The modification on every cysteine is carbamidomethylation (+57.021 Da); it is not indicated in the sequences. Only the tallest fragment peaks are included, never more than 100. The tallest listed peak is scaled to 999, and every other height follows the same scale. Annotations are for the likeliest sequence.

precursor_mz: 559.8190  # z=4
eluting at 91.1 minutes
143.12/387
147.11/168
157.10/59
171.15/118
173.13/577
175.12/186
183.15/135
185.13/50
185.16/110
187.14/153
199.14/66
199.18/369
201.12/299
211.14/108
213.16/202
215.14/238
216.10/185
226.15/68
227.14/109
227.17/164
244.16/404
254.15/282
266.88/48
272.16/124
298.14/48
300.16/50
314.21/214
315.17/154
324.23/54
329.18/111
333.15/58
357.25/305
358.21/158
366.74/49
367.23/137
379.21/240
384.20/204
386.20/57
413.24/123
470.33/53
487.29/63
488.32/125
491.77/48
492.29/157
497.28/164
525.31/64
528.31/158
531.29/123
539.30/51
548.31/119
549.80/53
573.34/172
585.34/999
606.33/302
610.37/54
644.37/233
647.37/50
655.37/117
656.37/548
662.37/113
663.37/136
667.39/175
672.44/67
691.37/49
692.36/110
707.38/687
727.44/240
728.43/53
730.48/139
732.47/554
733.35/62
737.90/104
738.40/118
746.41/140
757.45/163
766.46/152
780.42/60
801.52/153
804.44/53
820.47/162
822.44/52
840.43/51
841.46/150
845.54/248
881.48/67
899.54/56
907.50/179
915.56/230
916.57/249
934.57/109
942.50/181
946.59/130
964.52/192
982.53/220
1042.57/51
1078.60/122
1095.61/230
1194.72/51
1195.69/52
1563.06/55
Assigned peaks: 147.11: y1; 226.15: y2-H2O; 227.14: y2-NH3; 244.16: y2; 314.21: int(TLV); 315.17: int(VTN); 358.21: y3; 384.20: b3; 386.20: int(VTNA); 491.77: b9++; 497.28: b4; 528.31: y5; 539.30: b10-H2O++; 548.31: b10++; 585.34: y6; 610.37: b5; 656.37: y7; 667.39: b6; 746.41: b14-NH3++; 766.46: b7; 804.44: y17-H2O++; 841.46: y9; 881.48: b8; 942.50: y10; 964.52: b9-H2O; 982.53: b9; 1095.61: b10
First choice: VFHLLGVDTLVVTNAAGGLNPK picked at isotope +1 (prob. 0.90)
Mods: none
Elemental formula: C102H167N27O29
Share of listed intensity explained: 32%
Bond coverage: 16 of 21
Taxon: Homo sapiens
Observed mass: 2235.247 Da (M+1 peak)
Residues the ladder does not order: V1-H3, N14-A15, G18-L19

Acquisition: The sample was sourced from Homo sapiens. The study asks how much of the proteome change seen in cell-cycle-arrested human NB4 myeloid leukemia cells reflects arrest-specific stress rather than normal cell cycle regulation. Cells were arrested in G0/G1 by serum starvation, in S phase by hydroxyurea or in G2 by the CDK1 inhibitor RO-3306, in triplicate. Label-free proteomes were compared with each other and with an earlier elutriation dataset. Experimental condition: strain: NB4; material: cells; medium: RPMI-1640; method: label-free nanoLC-MS/MS, Q Exactive, Top10 HCD. Enzymatic digestion was performed using trypsin. Ion dissociation was performed by HCD.